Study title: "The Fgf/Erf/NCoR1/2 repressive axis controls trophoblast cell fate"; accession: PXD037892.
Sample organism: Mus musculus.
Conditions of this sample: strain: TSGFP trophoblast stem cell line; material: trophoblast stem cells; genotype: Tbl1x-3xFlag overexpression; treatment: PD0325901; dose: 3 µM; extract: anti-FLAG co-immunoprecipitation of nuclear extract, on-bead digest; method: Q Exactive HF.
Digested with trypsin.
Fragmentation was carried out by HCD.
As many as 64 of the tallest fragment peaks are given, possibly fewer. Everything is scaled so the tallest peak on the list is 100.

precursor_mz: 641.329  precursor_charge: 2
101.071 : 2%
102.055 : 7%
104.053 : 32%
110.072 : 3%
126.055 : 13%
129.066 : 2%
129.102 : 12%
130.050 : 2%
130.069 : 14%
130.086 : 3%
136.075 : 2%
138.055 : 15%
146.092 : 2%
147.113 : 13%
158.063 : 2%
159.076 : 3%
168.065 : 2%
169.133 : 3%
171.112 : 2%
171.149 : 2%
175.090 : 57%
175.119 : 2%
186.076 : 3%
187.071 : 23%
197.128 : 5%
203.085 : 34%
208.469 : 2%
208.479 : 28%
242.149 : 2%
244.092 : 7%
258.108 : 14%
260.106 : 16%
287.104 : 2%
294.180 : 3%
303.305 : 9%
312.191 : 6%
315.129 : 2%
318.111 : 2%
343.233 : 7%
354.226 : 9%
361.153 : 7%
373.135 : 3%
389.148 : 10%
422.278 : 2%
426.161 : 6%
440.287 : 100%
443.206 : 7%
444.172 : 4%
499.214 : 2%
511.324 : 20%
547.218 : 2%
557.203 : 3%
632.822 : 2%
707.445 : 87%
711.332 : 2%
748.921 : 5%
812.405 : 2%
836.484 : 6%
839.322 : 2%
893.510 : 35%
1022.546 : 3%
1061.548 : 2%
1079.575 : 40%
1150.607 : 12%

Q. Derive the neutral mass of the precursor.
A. M = (m/z − 1.00728) × 2 = 1280.643 Da.

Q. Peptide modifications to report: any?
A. Nope.

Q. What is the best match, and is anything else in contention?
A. {"MAGEGEPVAPPVK": "99%"}

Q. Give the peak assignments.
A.
mz,ion
101.07,int AG-28
102.06,immonium E
104.05,immonium M
129.07,int AG
129.10,y1-18
130.09,y1-17
147.11,y1
159.08,int GE-28
169.13,int PV-28
171.11,int VA
175.09,a2
187.07,int GE
197.13,int PV
203.09,b2
244.09,int GEG
258.11,int AGE
260.11,b3
294.18,int PPV
315.13,int AGEG
343.23,y3
354.23,y7(2+)
361.15,a4
373.14,int GEGE
389.15,b4
422.28,y4-18
440.29,y4
511.32,y5
557.20,b6-18
632.82,prec-17(2+)
707.45,y7
836.48,y8
893.51,y9
1022.55,y10
1079.58,y11
1150.61,y12

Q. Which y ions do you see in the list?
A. y1, y3, y4, y5, y7, y8, y9, y10, y11 and y12.

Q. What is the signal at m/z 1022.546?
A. m/z 1022.546: y10, the last 10 residues (EGEPVAPPVK), charge 1+.

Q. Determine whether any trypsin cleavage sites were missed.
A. No missed cleavages.